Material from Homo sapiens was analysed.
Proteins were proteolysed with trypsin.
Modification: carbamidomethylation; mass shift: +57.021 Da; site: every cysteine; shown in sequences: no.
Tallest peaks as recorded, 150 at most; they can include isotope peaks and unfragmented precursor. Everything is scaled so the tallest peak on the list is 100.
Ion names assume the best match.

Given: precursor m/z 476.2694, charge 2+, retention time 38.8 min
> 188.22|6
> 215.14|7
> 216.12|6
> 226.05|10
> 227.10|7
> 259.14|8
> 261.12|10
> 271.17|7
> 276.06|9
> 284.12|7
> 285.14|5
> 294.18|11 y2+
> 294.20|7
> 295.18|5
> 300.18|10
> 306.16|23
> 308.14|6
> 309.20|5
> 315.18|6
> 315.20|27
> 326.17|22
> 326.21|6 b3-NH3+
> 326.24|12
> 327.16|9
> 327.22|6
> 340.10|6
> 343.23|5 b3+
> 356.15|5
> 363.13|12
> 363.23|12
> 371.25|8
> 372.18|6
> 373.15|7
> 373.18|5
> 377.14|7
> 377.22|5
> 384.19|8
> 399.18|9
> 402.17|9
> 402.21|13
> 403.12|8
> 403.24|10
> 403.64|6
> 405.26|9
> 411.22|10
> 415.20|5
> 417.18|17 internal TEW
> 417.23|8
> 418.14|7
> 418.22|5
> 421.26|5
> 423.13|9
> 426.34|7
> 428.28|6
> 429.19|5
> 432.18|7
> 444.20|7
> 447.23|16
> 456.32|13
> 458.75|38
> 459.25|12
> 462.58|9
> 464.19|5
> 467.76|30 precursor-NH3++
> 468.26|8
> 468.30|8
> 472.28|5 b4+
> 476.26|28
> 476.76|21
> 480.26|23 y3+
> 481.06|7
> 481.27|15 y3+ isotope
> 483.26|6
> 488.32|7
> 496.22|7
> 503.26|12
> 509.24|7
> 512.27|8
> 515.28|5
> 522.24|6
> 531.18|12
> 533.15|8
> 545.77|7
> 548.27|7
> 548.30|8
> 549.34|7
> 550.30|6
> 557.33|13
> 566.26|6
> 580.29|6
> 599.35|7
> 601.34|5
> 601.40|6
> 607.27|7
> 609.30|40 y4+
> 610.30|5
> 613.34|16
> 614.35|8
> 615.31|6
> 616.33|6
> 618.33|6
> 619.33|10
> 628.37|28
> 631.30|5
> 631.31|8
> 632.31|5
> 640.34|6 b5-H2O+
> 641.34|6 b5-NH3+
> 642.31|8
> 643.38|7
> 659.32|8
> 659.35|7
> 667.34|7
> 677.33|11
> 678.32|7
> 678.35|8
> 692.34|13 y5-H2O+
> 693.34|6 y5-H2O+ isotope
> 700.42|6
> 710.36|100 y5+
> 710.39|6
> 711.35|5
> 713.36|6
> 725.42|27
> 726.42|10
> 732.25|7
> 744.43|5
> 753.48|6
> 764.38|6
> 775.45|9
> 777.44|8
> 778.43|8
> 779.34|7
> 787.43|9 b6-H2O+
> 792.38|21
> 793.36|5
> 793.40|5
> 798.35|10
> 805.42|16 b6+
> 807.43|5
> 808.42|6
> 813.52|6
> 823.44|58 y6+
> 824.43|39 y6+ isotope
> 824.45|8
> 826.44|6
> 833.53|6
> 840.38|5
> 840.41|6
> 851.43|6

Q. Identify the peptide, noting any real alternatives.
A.
1. KLTEWFK 0.99

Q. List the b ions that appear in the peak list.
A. b3, b4 and b6.

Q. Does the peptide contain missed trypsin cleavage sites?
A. Total missed: 1 (after K1).

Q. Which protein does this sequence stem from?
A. Stalled ribosome sensor GCN1 (GCN1, Q92616), residues 424 to 430.

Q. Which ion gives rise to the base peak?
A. m/z 710.36 is labelled y5+, which refers to the last 5 residues (TEWFK), charge 1+.